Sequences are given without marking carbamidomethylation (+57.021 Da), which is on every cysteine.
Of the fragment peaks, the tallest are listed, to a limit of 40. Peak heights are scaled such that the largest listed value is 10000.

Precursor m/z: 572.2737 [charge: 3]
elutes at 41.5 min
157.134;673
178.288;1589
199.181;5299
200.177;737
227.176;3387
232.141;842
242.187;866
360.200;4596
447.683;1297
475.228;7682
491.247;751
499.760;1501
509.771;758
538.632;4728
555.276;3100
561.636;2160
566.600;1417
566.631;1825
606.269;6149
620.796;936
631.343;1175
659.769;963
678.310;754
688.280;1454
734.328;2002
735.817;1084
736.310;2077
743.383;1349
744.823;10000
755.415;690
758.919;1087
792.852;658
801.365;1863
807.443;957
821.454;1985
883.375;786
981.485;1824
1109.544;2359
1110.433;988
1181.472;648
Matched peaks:
| m/z | ion |
|---|---|
| 232.141 | y2 |
| 360.200 | y4 |
| 475.228 | y5 |
| 606.269 | y6 |
| 734.328 | y7 |
| 447.683 | y8++ |
| 1110.433 | y10 |
| 1181.472 | y11 |
| 659.769 | y12++ |
| 688.280 | y13++ |
| 744.823 | y14++ |
| 801.365 | y15++ |
| 227.176 | b2 |
| 821.454 | b8 |
| 981.485 | b9 |
| 491.247 | b9++ |
| 1109.544 | b10 |
| 555.276 | b10++ |
| 620.796 | b11++ |
| 678.310 | b12++ |
| 735.817 | y14-H2O++ |
| 736.310 | y14-NH3++ |
| 792.852 | y15-NH3++ |
| 199.181 | a2 |
| 566.600 | precursor-NH3+++ |
Rank 1: LLLGHASECQMDGAGR (prob. 0.99)
Mods: only the fixed ones
Formula: C69H115N23O24S2
Error: +3.8 ppm
Intensity explained: 75%
Bonds covered: 12 of 15
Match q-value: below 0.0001
From protein: Transcriptional regulator MraZ (mraZ, P65435)
Residues: 76-91
Organism: Escherichia coli
Measured neutral mass: 1713.799 Da
Residues whose order the peaks leave open: S7-E8, G13-A14, G15-R16

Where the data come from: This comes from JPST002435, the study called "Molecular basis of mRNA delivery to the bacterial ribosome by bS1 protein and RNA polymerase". The sample under study is from Escherichia coli. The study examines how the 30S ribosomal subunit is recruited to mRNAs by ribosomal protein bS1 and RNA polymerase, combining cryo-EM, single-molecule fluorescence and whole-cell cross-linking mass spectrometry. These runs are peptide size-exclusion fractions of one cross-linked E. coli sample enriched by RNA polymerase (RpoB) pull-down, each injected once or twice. Recorded for this sample: fraction: peptide SEC fraction 10. The protease here was trypsin. Spectra were recorded on Orbitrap Fusion Lumos using HCD fragmentation.